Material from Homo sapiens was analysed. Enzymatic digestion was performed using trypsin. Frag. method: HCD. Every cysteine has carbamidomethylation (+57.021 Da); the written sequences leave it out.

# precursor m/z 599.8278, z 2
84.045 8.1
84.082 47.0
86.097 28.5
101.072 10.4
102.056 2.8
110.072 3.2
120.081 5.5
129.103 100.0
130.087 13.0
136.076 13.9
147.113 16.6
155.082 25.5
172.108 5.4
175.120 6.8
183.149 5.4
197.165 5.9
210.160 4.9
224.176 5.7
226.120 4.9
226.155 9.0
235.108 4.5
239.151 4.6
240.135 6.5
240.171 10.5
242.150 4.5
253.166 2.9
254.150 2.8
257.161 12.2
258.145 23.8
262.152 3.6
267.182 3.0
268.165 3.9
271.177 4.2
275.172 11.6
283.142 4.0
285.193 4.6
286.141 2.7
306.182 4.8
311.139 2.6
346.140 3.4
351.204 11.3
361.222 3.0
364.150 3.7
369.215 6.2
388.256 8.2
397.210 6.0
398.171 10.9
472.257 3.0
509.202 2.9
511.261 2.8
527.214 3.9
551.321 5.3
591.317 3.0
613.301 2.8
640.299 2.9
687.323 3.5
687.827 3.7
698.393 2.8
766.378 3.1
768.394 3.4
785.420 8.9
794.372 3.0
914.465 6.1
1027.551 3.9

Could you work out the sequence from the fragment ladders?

Precursor m/z = 599.8278, charge = 2+, neutral mass = 1197.641 Da.

Start at 19.018 (water plus a proton) and follow the y series from the C-terminus:
y1 147.113: +128.095 = K
y2 275.172: +128.059 = Q
y3 388.256: +113.084 = L/I
y4 551.321: +163.065 = Y
y5 698.393: +147.072 = F
y6 785.420: +87.027 = S
y7 914.465: +129.045 = E
y8 1027.551: +113.086 = L/I
Final y -> MH+: 171.10 = K with the terminal +43.01

Start at 1.007 (a proton) and follow the b series from the N-terminus:
b1 172.108: +171.101 = K with the terminal +43.01
b2 285.193: +113.085 = L/I

matched_peptide = [Carbamyl]-KLESFYIQK; calculated_mass = 1197.639 Da. The steps do not tell L from I, so the letters chosen there are not shown by the ladders.

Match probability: 0.99
Identified fragments: immonium E-H2O 84.045, immonium K-NH3 84.082, immonium L/I 86.097, immonium Q 101.072, immonium E 102.056, immonium F 120.081, y1-H2O 129.103, y1-NH3 130.087, immonium Y 136.076, y1 147.113, b1 172.108, y2-H2O 257.161, y2-NH3 258.145, b2-H2O 267.182, b2-NH3 268.165, y2 275.172, b2 285.193, int(ESF-H2O) 346.140, int(ESF) 364.150, y3 388.256, b3-NH3 397.210, int(SFY) 398.171, int(ESFY) 527.214, y4 551.321, p-NH3^2 591.317, y5 698.393, y6-NH3 768.394, y6 785.420, b6-NH3 794.372, y7 914.465, y8 1027.551